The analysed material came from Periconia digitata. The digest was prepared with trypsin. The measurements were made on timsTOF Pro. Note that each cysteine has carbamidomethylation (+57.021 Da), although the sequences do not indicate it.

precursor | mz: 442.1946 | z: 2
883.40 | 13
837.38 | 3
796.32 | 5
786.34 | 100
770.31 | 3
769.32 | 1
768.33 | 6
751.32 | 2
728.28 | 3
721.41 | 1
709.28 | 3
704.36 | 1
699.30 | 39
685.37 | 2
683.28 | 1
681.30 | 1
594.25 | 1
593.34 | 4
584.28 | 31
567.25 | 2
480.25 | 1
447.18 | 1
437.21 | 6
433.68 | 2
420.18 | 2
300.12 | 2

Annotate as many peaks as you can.
786.34: y6 | 699.30: y5 | 584.28: y4 | 768.33: y6-H2O | 437.21: y3 | 709.28: b6 | 300.12: b3 | 567.25: y4-NH3 | 420.18: y3-NH3 | 433.68: prec-NH3(2+) | 769.32: y6-NH3 | 594.25: b5 | 447.18: b4 | 681.30: y5-H2O

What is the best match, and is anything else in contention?
PSDFFDR
Conf.: 0.99

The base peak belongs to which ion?
The ion y6 gives the peak at m/z 786.34; it corresponds to the last 6 residues (SDFFDR), charge 1+.

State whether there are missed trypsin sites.
Zero missed sites.

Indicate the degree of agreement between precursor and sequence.
Compared with the calculated m/z (442.2009), the error amounts to -14.2 ppm.

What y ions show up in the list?
y3, y4, y5 and y6.